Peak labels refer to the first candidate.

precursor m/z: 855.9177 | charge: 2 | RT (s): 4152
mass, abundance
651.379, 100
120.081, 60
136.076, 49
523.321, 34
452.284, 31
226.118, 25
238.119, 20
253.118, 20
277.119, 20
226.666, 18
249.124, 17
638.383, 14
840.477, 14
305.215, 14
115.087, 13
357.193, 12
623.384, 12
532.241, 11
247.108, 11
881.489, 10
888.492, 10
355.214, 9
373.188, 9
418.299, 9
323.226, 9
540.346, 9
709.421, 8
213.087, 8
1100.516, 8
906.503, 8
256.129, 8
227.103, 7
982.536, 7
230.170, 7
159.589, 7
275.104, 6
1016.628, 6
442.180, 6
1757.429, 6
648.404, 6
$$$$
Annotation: 253.12: y2 +YA; 452.28: b1 +(+304.21)-F; 523.32: b2 +A; 651.38: b3 +Q; 906.50: b6 +PGT; 888.49: b6-18; 623.38: a3; 226.12: internal-QP; 238.12: internal-PGT-18; 249.12: internal-TF; 256.13: internal-PGT; 277.12: internal-FE; 532.24: internal-PGTFE; 120.08: Imm-F; 136.08: Imm-Y; 305.22: tag ion
Peptide candidates:
- (+304.21)-FAQPGTFEFEYA, moderate

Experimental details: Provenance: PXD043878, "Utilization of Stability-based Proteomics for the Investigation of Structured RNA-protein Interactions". This one is from Homo sapiens. Sample details: strain: LNCaP; material: nuclear lysate. Digestion: trypsin. Spectra were recorded on Orbitrap Exploris 480 using HCD fragmentation.